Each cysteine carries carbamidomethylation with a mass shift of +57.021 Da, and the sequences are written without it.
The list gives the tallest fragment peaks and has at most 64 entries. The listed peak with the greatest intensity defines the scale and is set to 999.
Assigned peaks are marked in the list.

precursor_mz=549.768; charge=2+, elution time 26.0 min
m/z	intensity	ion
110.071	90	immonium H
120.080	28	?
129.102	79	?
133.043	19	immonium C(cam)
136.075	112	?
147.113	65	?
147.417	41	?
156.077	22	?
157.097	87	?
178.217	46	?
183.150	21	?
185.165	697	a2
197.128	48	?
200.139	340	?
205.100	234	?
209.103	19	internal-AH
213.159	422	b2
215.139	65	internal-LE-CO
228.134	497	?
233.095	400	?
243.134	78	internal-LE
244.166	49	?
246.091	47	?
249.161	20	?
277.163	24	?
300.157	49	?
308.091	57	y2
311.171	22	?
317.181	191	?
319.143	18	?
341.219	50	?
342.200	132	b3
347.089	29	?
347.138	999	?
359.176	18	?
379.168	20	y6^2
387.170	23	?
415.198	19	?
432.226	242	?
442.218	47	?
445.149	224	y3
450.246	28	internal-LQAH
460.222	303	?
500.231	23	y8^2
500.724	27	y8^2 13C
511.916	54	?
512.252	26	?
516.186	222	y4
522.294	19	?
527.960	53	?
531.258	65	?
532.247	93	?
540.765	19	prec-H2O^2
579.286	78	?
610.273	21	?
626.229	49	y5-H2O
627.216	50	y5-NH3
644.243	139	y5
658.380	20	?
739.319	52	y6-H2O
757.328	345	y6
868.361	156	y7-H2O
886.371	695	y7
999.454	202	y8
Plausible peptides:
1. VLELQAHCE | near certain
Elemental formula: C46H75N13O16S; Share of listed intensity explained: 45%; Bond coverage: 7 of 8; Observed mass: 1097.521 Da; Order not shown by the fragments: C8-E9

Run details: Sample conditions: run type: standard; material: synthetic tryptic peptide pool. MS instrument: Orbitrap Fusion ETD | fragmentation: HCD. These are synthetic peptides, not a digest.